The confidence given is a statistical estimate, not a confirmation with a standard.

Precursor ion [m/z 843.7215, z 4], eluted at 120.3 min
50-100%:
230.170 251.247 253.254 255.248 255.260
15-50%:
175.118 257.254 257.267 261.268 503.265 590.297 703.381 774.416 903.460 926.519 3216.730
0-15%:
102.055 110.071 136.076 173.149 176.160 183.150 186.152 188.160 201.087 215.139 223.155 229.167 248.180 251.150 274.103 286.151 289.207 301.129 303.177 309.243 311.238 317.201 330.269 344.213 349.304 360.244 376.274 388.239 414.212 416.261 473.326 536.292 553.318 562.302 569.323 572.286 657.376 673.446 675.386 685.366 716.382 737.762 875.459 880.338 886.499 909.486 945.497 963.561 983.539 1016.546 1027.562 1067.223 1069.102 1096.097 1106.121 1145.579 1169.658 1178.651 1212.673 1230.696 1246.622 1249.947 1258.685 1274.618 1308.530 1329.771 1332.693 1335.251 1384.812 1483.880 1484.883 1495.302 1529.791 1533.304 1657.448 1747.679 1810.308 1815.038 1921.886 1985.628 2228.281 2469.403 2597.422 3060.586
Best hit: (tmt)-SADSLAEIEEQEK(tmt)VK(tmt)TPLYHIQR
Confidence in the match: firm
Alternative assignments: none found
Precursor mass error: -4.0 ppm; Intensity explained: 45%; Bond coverage: 19 of 22; Measured neutral mass: 3370.857 Da
Fragment ions:
* 175.118 = y1
* 303.177 = y2
* 416.261 = y3
* 553.318 = y4
* 716.382 = y5
* 926.519 = y7
* 1027.562 = y8
* 1384.812 = y9
* 1483.880 = y10
* 2469.403 = y16
* 1335.251 = y18(2+)
* 317.201 = b1
* 388.239 = b2
* 503.265 = b3
* 590.297 = b4
* 703.381 = b5
* 774.416 = b6
* 903.460 = b7
* 1016.546 = b8
* 1145.579 = b9
* 1274.618 = b10
* 286.151 = y2-NH3
* 536.292 = y4-NH3
* 909.486 = y7-NH3
* 1169.658 = y15-H2O(2+)
* 572.286 = b4-H2O
* 685.366 = b5-H2O
* 289.207 = a1
* 360.244 = a2
* 562.302 = a4
* 675.386 = a5
* 875.459 = a7
* 274.103 = int ADS
* 414.212 = int LYH
* 102.055 = E immonium
* 110.071 = H immonium
* 136.076 = Y immonium
* 230.170 = whole tag
* 1484.883 = y10 iso1

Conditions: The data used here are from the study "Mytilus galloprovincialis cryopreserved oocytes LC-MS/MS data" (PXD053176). The analysed material came from Mytilus galloprovincialis. Recorded for this sample: material: oocytes; multiplexed conditions: seawater control, DMSO 1.5 M, ethylene glycol 1.5 M, each cryoprotectant with flash freezing or monitored slow freezing; fraction: 5. Digestion of the proteins employed trypsin. The experiment used LTQ Orbitrap Elite as its mass spectrometer.